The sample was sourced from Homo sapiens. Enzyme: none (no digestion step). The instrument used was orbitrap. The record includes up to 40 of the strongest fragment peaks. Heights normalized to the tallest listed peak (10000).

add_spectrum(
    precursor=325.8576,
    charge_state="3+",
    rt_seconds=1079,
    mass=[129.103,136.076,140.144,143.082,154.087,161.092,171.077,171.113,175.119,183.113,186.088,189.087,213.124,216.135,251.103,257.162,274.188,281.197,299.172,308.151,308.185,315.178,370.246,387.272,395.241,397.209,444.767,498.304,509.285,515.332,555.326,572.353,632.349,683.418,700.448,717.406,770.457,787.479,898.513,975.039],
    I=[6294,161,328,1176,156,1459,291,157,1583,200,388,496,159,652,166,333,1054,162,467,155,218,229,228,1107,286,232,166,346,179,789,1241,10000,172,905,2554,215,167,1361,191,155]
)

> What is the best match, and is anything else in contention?
STSKGQLVR, 99%

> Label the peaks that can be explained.
a2 = 161.092; b2-H2O = 171.077; y1 = 175.119; internal-GQ = 186.088; b2 = 189.087; internal-SK = 216.135; y2-NH3 = 257.162; y2 = 274.188; internal-GQL = 299.172; y3-NH3 = 370.246; y3 = 387.272; y8²⁺ = 444.767; y4-NH3 = 498.304; y4 = 515.332; y5-NH3 = 555.326; y5 = 572.353; y6-NH3 = 683.418; y6 = 700.448; y7-NH3 = 770.457; y7 = 787.479

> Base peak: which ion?
Peak m/z 572.353 -> y5: the last 5 residues (GQLVR), charge 1+.

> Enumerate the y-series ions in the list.
y1, y2, y3, y4, y5, y6, y7 and y8.

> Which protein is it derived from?
Polyamine-transporting ATPase 13A3 (ATP13A3, Q9H7F0), residues 386 to 394.

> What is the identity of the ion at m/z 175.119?
m/z: 175.119 | Ion: y1 | Description: the last residue (R), charge 1+